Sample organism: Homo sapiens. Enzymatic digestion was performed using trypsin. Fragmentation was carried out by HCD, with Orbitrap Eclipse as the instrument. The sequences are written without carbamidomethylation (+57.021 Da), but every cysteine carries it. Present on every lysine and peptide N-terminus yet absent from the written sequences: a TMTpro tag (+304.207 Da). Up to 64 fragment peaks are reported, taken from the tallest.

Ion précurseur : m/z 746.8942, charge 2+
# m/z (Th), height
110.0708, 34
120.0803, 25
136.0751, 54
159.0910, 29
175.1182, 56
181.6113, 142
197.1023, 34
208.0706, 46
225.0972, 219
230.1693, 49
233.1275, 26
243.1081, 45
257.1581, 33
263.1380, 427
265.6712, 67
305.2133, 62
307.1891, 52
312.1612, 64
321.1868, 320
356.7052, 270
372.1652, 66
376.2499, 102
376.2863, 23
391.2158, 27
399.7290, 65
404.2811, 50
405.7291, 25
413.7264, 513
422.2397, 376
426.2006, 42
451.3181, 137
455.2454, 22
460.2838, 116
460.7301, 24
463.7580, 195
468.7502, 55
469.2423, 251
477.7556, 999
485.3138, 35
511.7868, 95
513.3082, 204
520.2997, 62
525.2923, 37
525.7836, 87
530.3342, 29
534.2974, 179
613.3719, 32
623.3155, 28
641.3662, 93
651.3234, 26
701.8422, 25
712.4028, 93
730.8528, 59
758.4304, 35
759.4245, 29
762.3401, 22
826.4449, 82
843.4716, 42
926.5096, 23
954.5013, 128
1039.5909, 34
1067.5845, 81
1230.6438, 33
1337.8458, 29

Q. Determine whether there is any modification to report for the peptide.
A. Modifications to report: none.

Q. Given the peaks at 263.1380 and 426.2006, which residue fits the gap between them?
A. That is a gap of 163.0626, so it matches tyrosine (Y) (residue mass 163.0633).

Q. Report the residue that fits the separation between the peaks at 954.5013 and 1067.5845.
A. With a residue mass of 113.0841, leucine or isoleucine (L/I) matches the gap of 113.0832.

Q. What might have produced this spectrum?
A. AHQANQLYPF, very high, 99%

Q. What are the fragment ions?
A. 110.0708 -> imm. H, 120.0803 -> imm. F, 136.0751 -> imm. Y, 243.1081 -> NQ internal, 263.1380 -> y2, 305.2133 -> whole tag, 376.2499 -> b1, 413.7264 -> b5(2+), 426.2006 -> y3, 468.7502 -> b6-18(2+), 469.2423 -> b6-17(2+), 477.7556 -> b6(2+), 485.3138 -> a2, 513.3082 -> b2, 525.2923 -> b7-18(2+), 525.7836 -> b7-17(2+), 534.2974 -> b7(2+), 613.3719 -> a3, 641.3662 -> b3, 712.4028 -> b4, 826.4449 -> b5, 926.5096 -> a6, 954.5013 -> b6, 1039.5909 -> a7, 1067.5845 -> b7, 1230.6438 -> b8

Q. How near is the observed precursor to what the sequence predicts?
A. theoretical_mz=746.8970; error=-3.8 ppm.

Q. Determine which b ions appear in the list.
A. b1, b2, b3, b4, b5, b6, b7 and b8.

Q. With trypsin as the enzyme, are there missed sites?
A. None were missed.

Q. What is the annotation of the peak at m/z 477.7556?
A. The peak at m/z 477.7556 comes from b6(2+), that is, the first 6 residues (AHQANQ), charge 2+.